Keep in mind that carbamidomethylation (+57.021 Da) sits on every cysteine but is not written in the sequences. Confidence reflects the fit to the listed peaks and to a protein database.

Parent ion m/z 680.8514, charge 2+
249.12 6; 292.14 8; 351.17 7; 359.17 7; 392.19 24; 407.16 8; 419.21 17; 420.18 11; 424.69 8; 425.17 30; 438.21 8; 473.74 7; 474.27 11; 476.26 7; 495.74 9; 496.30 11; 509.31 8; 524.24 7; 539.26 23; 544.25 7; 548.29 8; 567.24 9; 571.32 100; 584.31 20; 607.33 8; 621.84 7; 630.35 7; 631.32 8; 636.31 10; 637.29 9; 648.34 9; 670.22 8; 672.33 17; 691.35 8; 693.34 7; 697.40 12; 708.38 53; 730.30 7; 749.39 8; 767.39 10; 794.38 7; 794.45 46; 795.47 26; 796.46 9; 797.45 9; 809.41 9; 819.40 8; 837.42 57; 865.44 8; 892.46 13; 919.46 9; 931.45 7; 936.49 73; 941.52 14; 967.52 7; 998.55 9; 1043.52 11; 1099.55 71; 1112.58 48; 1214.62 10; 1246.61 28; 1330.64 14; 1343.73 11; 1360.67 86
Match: FTGGGFPLHQATK
Assignment confidence: very high
PTMs: none | Elemental formula: C63H93N17O17 | Calculated monoisotopic mass: 1359.6935 Da | Precursor error: -3.9 ppm | Intensity explained: 18% | Taxon: Mus musculus | Neutral mass: 1359.688 Da
Assignments: 1112.58 is y11 | 794.45 is y7 | 392.19 is a5 | 584.31 is y5 | 941.52 is y8 | 697.40 is y6 | 420.18 is b5 | 1214.62 is b12 | 998.55 is y9 | 607.33 is y12^2 | 249.12 is b2

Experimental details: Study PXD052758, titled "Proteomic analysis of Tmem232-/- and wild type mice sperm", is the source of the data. Taxon: Mus musculus. Sample conditions: material: sperm from caudal epididymis; time: 8 weeks old; multiplexed genotypes: Tmem232 knockout and wild type. Peptides were generated by digestion with trypsin. Mass spectrometer: timsTOF Pro. Fragments with a clear isotope pattern were recalculated as singly charged ions.